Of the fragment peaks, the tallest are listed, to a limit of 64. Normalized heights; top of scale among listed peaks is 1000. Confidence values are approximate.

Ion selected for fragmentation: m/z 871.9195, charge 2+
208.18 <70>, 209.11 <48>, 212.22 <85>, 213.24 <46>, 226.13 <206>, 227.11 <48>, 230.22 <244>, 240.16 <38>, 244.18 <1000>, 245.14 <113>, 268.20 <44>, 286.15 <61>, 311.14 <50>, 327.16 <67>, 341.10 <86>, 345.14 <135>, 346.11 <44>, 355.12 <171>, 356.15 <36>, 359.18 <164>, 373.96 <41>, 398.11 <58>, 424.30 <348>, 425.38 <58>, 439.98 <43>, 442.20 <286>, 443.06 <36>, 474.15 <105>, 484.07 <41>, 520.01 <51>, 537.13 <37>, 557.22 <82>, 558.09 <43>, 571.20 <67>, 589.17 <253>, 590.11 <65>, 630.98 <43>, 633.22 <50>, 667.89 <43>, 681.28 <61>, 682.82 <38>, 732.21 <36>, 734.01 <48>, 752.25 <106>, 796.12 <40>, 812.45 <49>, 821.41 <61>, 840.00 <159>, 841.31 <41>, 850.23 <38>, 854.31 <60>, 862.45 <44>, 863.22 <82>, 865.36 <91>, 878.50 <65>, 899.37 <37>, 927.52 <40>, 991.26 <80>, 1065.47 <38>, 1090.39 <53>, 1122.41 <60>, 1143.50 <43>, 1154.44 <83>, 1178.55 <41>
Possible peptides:
1) TKEDM(+15.99)QELYFPTPK [confident, 99%]
Chemical formula: C78H119N17O26S
Calculated mass: 1741.8233 Da
Precursor mass error: +0.7 ppm
Bonds covered: 11 of 13
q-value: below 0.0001
Species: Bacillus subtilis
Measured neutral mass: 1741.824 Da
Assignments:
244.18 y2+
345.14 y3+
442.20 y4+
589.17 y5+
752.25 y6+
865.36 y7+
1122.41 y9+
821.41 y13++
230.22 b2+
359.18 b3+
474.15 b4+
991.26 b8+
1154.44 b9+
226.13 y2-H2O+
327.16 y3-H2O+
571.20 y5-H2O+
212.22 b2-H2O+
341.10 b3-H2O+
732.21 b6-NH3+
424.30 y7-H2O++ or y4-H2O+
443.06 y4+ isotope
590.11 y5+ isotope

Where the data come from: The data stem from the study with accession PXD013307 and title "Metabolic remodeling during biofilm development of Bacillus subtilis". Organism(s): Bacillus subtilis subsp. subtilis NCIB 3610 = ATCC 6051 = DSM 10. The sample: strain: NCIB 3610; material: pellicle biofilm cells; time: 28 h. The peptides result from digestion with trypsin. Fragmentation was carried out by HCD. Low-resolution MS/MS; allow 0.5 m/z on fragment masses.